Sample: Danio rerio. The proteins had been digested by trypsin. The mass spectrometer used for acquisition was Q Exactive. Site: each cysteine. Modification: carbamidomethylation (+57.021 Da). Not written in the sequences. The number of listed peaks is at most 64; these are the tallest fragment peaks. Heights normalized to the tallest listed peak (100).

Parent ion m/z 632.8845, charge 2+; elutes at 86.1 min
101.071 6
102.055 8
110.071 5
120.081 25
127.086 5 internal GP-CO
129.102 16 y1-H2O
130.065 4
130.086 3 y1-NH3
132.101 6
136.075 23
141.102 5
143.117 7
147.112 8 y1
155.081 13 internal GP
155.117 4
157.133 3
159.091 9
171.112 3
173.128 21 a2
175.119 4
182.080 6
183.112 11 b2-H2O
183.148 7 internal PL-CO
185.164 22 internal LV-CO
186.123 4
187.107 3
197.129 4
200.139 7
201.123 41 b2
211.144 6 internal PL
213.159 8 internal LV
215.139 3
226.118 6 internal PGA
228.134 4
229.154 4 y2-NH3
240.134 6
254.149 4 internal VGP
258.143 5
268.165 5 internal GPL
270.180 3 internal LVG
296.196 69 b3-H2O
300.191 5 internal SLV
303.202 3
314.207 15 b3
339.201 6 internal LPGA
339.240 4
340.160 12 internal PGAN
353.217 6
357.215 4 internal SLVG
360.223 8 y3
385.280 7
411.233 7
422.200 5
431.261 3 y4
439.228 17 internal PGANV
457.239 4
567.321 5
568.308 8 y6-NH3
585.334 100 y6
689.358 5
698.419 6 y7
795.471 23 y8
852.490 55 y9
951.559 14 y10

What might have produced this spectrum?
{"LSLVGPLPGANVK": "very strong, 99%"}

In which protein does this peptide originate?
Probable serine carboxypeptidase CPVL (cpvl, Q7ZU43), residues 64 to 76.

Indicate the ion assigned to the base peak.
What appears at m/z 585.334 is y6, namely the last 6 residues (PGANVK), charge 1+.

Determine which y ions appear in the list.
y1, y3, y4, y6, y7, y8, y9 and y10.